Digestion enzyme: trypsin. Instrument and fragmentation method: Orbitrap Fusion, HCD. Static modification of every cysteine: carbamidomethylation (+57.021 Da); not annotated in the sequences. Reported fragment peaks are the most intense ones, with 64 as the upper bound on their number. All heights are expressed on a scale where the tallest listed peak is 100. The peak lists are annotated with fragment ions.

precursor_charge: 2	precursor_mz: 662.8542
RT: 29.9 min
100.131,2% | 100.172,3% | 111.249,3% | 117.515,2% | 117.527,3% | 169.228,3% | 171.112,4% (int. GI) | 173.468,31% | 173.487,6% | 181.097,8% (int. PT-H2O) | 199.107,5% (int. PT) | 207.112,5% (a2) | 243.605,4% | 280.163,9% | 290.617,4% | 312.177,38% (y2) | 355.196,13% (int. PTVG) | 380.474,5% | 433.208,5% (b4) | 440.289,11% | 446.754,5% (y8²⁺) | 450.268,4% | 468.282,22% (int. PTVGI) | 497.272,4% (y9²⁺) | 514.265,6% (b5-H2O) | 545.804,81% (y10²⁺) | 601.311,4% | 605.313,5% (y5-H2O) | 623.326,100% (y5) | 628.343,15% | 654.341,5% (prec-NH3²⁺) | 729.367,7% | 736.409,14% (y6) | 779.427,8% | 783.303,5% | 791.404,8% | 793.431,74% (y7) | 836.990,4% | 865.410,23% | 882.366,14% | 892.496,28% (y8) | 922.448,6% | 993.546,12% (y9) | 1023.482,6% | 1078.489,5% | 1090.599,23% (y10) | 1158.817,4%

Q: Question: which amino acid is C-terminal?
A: Residue: arginine (R).

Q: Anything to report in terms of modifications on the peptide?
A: No, none to report.

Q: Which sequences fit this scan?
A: YAPTVGIPVDHR [firm]

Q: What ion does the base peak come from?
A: m/z: 623.326 | Ion: y5 | Description: the last 5 residues (PVDHR), charge 1+